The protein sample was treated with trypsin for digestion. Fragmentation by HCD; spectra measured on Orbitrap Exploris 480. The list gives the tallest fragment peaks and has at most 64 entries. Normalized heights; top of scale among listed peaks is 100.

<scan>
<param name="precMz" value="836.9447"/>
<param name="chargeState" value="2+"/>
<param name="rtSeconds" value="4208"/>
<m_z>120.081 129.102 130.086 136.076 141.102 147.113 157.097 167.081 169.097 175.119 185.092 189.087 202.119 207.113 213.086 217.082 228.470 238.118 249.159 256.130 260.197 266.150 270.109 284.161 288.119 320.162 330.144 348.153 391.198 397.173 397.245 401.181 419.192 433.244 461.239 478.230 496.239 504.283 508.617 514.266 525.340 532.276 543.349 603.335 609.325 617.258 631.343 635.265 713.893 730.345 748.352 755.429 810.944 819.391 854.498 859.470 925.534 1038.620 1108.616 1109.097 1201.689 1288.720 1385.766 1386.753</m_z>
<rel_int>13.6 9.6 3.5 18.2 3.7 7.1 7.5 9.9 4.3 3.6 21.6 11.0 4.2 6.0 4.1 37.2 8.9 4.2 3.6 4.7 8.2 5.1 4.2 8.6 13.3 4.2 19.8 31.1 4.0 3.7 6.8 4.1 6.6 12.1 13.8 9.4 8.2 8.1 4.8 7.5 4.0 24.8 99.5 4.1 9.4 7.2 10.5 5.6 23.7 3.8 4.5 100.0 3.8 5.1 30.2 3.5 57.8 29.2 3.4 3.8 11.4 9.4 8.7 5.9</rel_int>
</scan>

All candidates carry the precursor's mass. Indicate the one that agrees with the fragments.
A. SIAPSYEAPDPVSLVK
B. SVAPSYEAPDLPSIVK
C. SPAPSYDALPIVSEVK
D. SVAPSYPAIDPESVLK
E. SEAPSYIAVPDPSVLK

SEAPSYIAVPDPSVLK, option E. Counting the matched b and y ions gives 6 for A, 2 for B, 3 for C, 2 for D and 15 for E.

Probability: 99%
Fragment ions: 147.11 = y(1), 260.20 = y(2), 543.35 = y(5), 755.43 = y(7), 854.50 = y(8), 925.53 = y(9), 1038.62 = y(10), 1201.69 = y(11), 1288.72 = y(12), 1385.77 = y(13), 217.08 = b(2), 288.12 = b(3), 635.27 = b(6), 748.35 = b(7), 819.39 = b(8), 129.10 = y(1)-H2O, 130.09 = y(1)-NH3, 525.34 = y(5)-H2O, 270.11 = b(3)-H2O, 617.26 = b(6)-H2O, 730.35 = b(7)-H2O, 189.09 = a(2), 141.10 = AP-CO internal, 157.10 = PS-CO internal, 167.08 = PS-H2O internal, 169.10 = AP internal, 185.09 = PS internal, 213.09 = PD internal, 238.12 = APS-H2O internal, 256.13 = APS internal, 266.15 = PSV-H2O internal, 284.16 = PSV internal, 330.14 = PSY-H2O internal, 348.15 = PSY internal, 397.17 = PDPS internal, 397.25 = PSVL internal, 419.19 = APSY internal, 461.24 = PSYI internal, 496.24 = PDPSV internal, 532.28 = PSYIA internal, 609.33 = PDPSVL internal, 631.34 = PSYIAV internal, 136.08 = immonium Y